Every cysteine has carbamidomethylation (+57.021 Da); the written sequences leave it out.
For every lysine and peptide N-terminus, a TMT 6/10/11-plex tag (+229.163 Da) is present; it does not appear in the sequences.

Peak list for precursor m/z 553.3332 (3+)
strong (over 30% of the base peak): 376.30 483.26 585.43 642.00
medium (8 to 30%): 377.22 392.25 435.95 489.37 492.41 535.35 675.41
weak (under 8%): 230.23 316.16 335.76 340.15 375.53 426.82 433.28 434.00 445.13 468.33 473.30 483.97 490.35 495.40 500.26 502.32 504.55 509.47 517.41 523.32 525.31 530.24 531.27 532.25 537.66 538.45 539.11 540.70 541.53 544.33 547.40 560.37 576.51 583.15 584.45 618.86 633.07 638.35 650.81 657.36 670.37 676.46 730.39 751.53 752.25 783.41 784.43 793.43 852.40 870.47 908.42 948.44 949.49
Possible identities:
  ASNPALSLDALK (99%)
PTMs: only the fixed ones
Share of listed intensity explained: 73%
Bonds covered: 8 of 11
Taxon: Mus musculus
Residues the ladder does not order: A1-N3, P4-A5
Peak annotations:
| m/z | ion |
|---|---|
| 376.30 | y1 |
| 377.22 | y1+i |
| 392.25 | b6^2 |
| 435.95 | b7^2 |
| 483.26 | b8-18^2 |
| 489.37 | y2 |
| 490.35 | y2+i |
| 492.41 | b8^2 |
| 502.32 | b3 |
| 560.37 | y3 |
| 585.43 | b10^2 |
| 642.00 | b11^2 |
| 657.36 | y4-18 |
| 670.37 | b5 |
| 675.41 | y4 |
| 676.46 | y4+i |
| 783.41 | b6 |
| 784.43 | b6+i |
| 870.47 | b7 |

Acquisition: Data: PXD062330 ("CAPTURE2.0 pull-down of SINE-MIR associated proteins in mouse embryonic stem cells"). The specimen is from Mus musculus. The digest was prepared with trypsin. Mass spectrometer: Orbitrap Eclipse. Fragmentation method: CID. Fragment masses are of low resolution, good to about 0.5 m/z.